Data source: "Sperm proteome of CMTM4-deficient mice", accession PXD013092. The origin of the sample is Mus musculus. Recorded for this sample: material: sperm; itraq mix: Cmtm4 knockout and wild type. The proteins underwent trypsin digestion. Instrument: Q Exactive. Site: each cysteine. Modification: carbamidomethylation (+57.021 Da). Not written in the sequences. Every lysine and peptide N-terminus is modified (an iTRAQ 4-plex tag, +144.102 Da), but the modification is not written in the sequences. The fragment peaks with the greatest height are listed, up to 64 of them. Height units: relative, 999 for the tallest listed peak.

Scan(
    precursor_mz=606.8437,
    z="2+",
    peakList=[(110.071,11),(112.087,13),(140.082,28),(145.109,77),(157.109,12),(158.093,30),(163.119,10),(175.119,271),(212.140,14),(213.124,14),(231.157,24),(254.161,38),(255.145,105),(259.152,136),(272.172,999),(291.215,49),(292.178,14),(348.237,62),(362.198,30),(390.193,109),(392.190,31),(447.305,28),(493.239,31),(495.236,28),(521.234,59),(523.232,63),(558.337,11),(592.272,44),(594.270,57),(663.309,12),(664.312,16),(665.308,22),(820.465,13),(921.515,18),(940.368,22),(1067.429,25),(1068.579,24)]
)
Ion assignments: 291.215 (y1 +K); 348.237 (y2 +G); 447.305 (y3 +V); 820.465 (y7); 921.515 (y8 +T); 292.178 (b1 +F); 558.337 (y4-NH3); 145.109 (whole tag)
Best hit: FTGSTQVGK - 0.85
PTMs: only the fixed ones
Molecular formula: C48[13C]6H89N13[15N]2O16
Neutral mass: 1211.673 Da
Peptide ends: one end was not made by the enzyme